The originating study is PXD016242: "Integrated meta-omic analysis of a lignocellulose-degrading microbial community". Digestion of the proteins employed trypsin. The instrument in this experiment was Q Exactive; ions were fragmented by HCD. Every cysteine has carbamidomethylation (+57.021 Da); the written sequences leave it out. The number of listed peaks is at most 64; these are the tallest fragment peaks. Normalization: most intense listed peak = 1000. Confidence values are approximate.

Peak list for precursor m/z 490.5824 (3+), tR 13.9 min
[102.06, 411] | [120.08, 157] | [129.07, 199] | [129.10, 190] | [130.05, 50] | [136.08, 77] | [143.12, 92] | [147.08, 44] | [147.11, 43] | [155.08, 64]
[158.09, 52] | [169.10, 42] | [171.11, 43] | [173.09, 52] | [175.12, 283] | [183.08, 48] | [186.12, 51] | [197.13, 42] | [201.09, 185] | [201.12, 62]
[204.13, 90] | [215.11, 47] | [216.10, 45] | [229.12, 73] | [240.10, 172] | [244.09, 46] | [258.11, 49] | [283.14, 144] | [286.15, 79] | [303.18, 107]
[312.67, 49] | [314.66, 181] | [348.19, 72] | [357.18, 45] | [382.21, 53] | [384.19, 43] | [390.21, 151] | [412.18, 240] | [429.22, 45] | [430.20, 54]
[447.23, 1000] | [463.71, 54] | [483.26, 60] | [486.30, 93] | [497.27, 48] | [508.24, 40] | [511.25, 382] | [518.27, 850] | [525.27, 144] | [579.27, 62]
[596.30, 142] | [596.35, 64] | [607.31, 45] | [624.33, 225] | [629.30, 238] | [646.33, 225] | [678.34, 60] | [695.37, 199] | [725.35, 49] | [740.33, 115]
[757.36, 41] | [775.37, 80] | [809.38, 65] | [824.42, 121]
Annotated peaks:
imm(E): 102.06
int AG: 129.07
y1-NH3: 158.09
int PA: 169.10
int AE-CO: 173.09
y1: 175.12
int AE-H2O: 183.08
b2: 197.13
int AE: 201.09
y4-H2O^2: 215.11
int SQ: 216.10
int EQ-H2O: 240.10
int NE: 244.09
int EQ: 258.11
int PAN: 283.14
y2-NH3: 286.15
y2: 303.18
y6-H2O^2: 314.66
int NEL: 357.18
b4: 382.21
y3: 390.21
int PANE: 412.18
y4-H2O: 429.22
y4-NH3: 430.20
y4: 447.23
a5: 483.26
b5: 511.25
y5: 518.27
int PANEL: 525.27
int PANELA: 596.30
b6-NH3: 607.31
b6: 624.33
y6-NH3: 629.30
y6: 646.33
b7-NH3: 678.34
b7: 695.37
y7-H2O: 757.36
y7: 775.37
b8: 824.42
Candidate peptides:
#1 VPANELAEQAGSQR, probability 98%
Molecular formula: C60H100N20O23
Backbone bonds with an ion: 11 of 13
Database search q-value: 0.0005
Species: Coprothermobacter proteolyticus